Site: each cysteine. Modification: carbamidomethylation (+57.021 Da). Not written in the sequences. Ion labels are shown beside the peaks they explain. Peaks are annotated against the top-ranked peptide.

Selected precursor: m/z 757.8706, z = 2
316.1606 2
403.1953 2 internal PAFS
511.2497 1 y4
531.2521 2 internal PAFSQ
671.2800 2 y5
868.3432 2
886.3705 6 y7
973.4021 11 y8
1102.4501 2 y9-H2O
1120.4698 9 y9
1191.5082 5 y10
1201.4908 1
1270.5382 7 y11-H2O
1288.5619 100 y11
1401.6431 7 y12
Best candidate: ILPAFSQSCSNYK, probability 99%
Chemical formula: C67H103N17O21S
Monoisotopic mass: 1513.7235 Da
Mass error: +2.1 ppm
Backbone bonds with an ion: 8 of 12
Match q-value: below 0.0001
Precursor neutral mass: 1513.727 Da
Order not fixed by the main ion series: Q7-S8, S10-K13

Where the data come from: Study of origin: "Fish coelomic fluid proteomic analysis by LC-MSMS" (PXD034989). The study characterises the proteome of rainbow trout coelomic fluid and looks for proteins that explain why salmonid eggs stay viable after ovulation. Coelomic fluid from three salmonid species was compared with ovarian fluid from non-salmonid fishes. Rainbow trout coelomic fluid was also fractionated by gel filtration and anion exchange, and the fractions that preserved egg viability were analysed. Proteins were subjected to digestion with trypsin. Measured on timsTOF Pro.